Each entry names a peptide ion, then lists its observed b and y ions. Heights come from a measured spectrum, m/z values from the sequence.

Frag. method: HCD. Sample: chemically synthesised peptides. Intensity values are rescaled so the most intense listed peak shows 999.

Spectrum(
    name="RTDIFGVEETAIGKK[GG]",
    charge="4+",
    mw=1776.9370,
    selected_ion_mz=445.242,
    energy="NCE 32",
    mz=[486.267,373.183,446.272,690.357,559.356,389.251,261.156,630.393,731.441,633.336,789.425,860.484,989.526,131.081,918.468,395.216],
    i=[999,949,629,589,330,300,260,180,160,130,90,80,50,40,30,20],
    ion=["b4","b3","y3","b6","y4","y2","y1","y5","y6","b5","b7","y7","y8","y1^2+","b8","b7^2+"]
)

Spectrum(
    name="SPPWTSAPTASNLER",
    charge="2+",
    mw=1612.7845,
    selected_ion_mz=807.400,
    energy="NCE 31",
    mz=[887.458,1429.707,763.884,1045.527,1146.575,185.092,958.495,1332.654,282.145,468.224,569.272,727.341,175.119,715.357,618.321,790.405,656.304,689.358,444.233,531.289],
    i=[999,759,709,529,529,350,300,210,170,100,90,90,80,80,50,40,30,30,20,20],
    ion=["y8","y13","y14^2+","y10","y11","b2","y9","y12","b3","b4","b5","b7","y1","y13^2+","y5","y7","b6","y6","y8^2+","y4"]
)

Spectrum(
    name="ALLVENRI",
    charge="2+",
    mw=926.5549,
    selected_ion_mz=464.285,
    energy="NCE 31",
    mz=[630.357,743.441,531.289,185.128,402.246,298.213,132.102,315.682,288.203,856.525,372.224],
    i=[999,889,659,460,240,120,100,30,20,20,10],
    ion=["y5","y6","y4","b2","y3","b3","y1","y5^2+","y2","y7","y6^2+"]
)

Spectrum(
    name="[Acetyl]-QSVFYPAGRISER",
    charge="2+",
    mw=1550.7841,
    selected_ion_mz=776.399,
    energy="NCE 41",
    mz=[258.108,357.177,175.119,443.249,885.490,524.780,391.194,1048.553,598.315,1195.622,691.365,304.162,647.849,788.437,1377.680,717.400,359.204,1248.637,1294.690],
    i=[999,549,539,220,190,100,90,90,80,80,70,50,40,40,40,30,20,20,20],
    ion=["b2","b3","y1","y8^2+","y8","y9^2+","y3","y9","y10^2+","y10","y12^2+","y2","y11^2+","y7","b12","y6","y6^2+","b11","y11"]
)

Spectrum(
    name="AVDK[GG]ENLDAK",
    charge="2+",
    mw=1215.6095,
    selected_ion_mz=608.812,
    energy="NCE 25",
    mz=[523.759,1046.511,218.150,689.346,171.113,999.474,573.293,333.177,560.304,931.484,466.246,528.278,884.447,147.113,1070.511,286.140,657.320,446.261,771.363],
    i=[999,679,360,310,240,210,200,170,170,160,140,110,110,90,90,80,80,70,40],
    ion=["y8^2+","y8","y2","y6","b2","b8","y9^2+","y3","y5","y7","y7^2+","b4","b7","y1","b9","b3","b5","y4","b6"]
)

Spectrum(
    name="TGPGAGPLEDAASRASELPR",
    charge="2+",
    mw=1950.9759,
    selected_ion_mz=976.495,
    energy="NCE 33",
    mz=[529.291,1057.575,385.256,897.461,895.416,272.172,889.439,175.119,586.805,1567.735,784.905,672.367,756.394,384.188,780.389,925.971,1172.602,820.424,441.209,601.330,651.346,1280.623,1680.819,514.298],
    i=[999,739,669,420,410,320,240,230,230,230,220,200,200,140,120,110,110,50,40,40,40,40,40,30],
    ion=["y10^2+","y10","y3","y18^2+","b10","y2","b19^2+","y1","y11^2+","b17","y15^2+","y6","y14^2+","b5","b9","y19^2+","y11","y16^2+","b6","y5","b8","b14","b18","y4"]
)

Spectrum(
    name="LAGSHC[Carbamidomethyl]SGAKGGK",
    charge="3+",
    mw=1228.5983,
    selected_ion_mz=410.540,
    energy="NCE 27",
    mz=[558.764,523.246,451.219,185.128,764.372,494.735,261.156,604.341,147.113,382.690,517.309,389.251],
    i=[999,769,170,110,100,90,70,70,30,20,20,10],
    ion=["y12^2+","y11^2+","y9^2+","b2","y8","y10^2+","y3","y7","y1","y8^2+","y6","y4"]
)

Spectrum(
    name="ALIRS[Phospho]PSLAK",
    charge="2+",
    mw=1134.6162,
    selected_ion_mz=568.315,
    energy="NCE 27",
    mz=[515.319,218.150,147.113,621.312,989.518,918.481,476.255,331.234,185.128,454.314,951.502,532.797,805.397,682.317,419.713,403.202,418.266,459.744,298.213],
    i=[999,639,579,539,470,210,170,160,110,110,100,80,80,50,40,30,30,20,10],
    ion=["y5","y2","y1","b5","b9","b8","y8^2+","y3","b2","b4","y8","y9^2+","b7","y6","y7^2+","b7^2+","y4","b8^2+","b3"]
)

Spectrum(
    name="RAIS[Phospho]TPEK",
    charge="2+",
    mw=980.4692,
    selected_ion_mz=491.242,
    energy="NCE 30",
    mz=[147.113,373.208,474.256,276.155,609.276,835.371],
    i=[999,669,210,190,140,100],
    ion=["y1","y3","y4","y2","b5","b7"]
)

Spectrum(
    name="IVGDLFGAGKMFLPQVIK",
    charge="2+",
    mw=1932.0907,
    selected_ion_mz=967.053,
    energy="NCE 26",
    mz=[584.377,860.976,1349.729,958.536,1288.745,774.952,1160.686,837.458,975.570,260.197,645.361,773.419,844.529,718.410,787.924,1435.813,385.208,697.461,1236.645,894.000,1089.576,359.265,498.292,910.511,832.466,147.113,1103.665,1231.723,702.382,644.876,213.160,1446.781,1673.908,830.441],
    i=[999,689,569,559,529,519,420,360,340,220,210,200,200,190,190,190,180,170,160,150,140,120,120,120,110,100,100,100,90,50,40,40,40,30],
    ion=["y5","y16^2+","b13","b10","y12","y14^2+","y10","b16^2+","y8","y2","b6","b8","y7","y13^2+","b15^2+","y13","b4","y6","b12","b17^2+","b11","y3","b5","y17^2+","y15^2+","y1","y9","y11","b7","y12^2+","b2","b14","b16","b9"]
)

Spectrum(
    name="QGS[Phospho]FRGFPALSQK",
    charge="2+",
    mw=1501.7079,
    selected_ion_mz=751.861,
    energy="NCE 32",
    mz=[362.203,643.377,147.113,575.822,275.171,475.287,847.467,546.325],
    i=[999,519,450,400,290,210,200,90],
    ion=["y3","y6","y1","y10^2+","y2","y4","y8","y5"]
)

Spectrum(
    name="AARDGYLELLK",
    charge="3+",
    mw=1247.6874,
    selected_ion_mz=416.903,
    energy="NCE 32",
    mz=[634.294,260.197,147.113,502.324,471.231,373.281,615.408,747.378,876.421,589.332,299.183,414.210,187.144,308.207,553.814,143.081,989.505],
    i=[999,529,500,460,290,270,210,120,70,60,50,50,30,30,30,20,20],
    ion=["b6","y2","y1","y4","b5","y3","y5","b7","b8","y10^2+","b3","b4","y3^2+","y5^2+","y9^2+","b2","b9"]
)